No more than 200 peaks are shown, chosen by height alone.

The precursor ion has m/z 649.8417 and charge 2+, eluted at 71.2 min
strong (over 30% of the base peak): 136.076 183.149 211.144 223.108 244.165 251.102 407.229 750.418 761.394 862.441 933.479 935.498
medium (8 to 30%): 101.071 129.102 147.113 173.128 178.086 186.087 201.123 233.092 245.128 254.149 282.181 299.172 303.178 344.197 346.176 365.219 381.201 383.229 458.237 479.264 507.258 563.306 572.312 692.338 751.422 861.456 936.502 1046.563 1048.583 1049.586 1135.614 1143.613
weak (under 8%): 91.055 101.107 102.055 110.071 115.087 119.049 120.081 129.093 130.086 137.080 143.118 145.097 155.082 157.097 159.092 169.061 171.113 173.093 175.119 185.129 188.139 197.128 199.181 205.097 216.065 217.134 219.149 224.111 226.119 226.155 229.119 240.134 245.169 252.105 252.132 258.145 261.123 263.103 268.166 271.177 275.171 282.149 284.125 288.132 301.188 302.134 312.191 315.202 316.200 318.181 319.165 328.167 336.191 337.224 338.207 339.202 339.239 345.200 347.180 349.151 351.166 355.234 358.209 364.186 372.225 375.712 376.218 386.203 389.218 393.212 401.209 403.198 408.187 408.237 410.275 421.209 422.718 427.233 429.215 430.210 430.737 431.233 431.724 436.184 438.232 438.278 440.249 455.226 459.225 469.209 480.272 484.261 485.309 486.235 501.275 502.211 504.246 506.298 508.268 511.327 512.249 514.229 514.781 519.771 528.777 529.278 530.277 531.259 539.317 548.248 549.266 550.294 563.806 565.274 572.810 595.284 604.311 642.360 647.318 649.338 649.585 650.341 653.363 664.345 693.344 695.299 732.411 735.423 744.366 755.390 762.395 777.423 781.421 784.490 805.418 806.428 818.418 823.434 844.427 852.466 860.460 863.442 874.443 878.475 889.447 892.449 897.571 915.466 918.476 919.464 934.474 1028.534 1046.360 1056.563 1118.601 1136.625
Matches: {"YSIGQPFVYPK": "99%"}
Modified residues: none; Elemental formula: C64H91N13O16; Monoisotopic mass: 1297.6707 Da; Backbone bonds with an ion: 10 of 10
Assignments: 147.11: y1 | 244.17: y2 | 407.23: y3 | 506.30: y4 | 653.36: y5 | 750.42: y6 | 375.71: y6^2+ | 878.48: y7 | 935.50: y8 | 1048.58: y9 | 1135.61: y10 | 251.10: b2 | 364.19: b3 | 421.21: b4 | 549.27: b5 | 892.45: b8 | 129.10: y1-H2O | 130.09: y1-NH3 | 226.16: y2-H2O | 389.22: y3-H2O | 861.46: y7-NH3 | 431.23: y7-NH3^2+ | 918.48: y8-NH3 | 233.09: b2-H2O | 346.18: b3-H2O | 403.20: b4-H2O | 531.26: b5-H2O | 874.44: b8-H2O | 223.11: a2 | 336.19: a3 | 393.21: a4 | 240.13: int. SIG-H2O | 258.15: int. SIG | 299.17: int. IGQ | 344.20: int. PFV | 386.20: int. SIGQ | 430.21: int. GQPF | 507.26: int. PFVY | 604.31: int. PFVYP | 101.07: Q immonium | 101.11: K immonium | 120.08: F immonium | 136.08: Y immonium | 137.08: Y immonium M+1 | 224.11: a2 M+1 | 245.17: y2 M+1 | 252.11: b2 M+1 | 345.20: int. PFV M+1 | 347.18: b3-H2O M+1 | 751.42: y6 M+1 | 936.50: y8 M+1 | 1049.59: y9 M+1 | 1136.63: y10 M+1
Apparently also in the isolation window: GVPIATPVFDGAR (2+, m/z 650.35): 157.10: b2 | 175.12: y1 | 254.15: b3 | 303.18: y3 | 539.32: b6 | 565.27: y5 | 664.35: y6 | 761.39: y7 | 862.44: y8 | 933.48: y9 | 1046.56: y10 | 1143.61: y11

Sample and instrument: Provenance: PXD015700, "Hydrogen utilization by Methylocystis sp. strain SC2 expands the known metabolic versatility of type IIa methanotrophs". Biological source: Methylocystis hydrogenophila. Protein cleavage by trypsin. Instrument of acquisition: Q Exactive.